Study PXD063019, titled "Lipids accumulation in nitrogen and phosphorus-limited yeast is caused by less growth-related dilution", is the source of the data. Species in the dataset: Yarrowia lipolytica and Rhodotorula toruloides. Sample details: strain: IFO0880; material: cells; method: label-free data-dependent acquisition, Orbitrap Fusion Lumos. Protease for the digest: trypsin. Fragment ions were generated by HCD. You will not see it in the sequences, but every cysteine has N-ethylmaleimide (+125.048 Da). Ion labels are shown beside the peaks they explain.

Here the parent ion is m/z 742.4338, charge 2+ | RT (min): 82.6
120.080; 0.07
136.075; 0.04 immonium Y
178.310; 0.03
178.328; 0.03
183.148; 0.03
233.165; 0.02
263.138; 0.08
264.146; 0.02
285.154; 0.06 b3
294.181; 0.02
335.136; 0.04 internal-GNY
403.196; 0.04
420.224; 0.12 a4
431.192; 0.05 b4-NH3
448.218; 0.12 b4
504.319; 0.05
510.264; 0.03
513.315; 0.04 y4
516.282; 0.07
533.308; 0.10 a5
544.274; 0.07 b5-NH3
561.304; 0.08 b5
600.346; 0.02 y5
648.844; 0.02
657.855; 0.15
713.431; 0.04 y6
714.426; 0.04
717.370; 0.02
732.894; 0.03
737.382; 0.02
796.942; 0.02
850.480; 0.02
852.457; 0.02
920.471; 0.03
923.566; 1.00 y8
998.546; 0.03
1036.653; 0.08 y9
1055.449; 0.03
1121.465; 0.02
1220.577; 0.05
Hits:
#1 LGNYIPILSPLQR, probability 0.99
Mods: none
Elemental formula: C69H114N18O18
Error: -1.9 ppm
Bonds covered: 6 of 12
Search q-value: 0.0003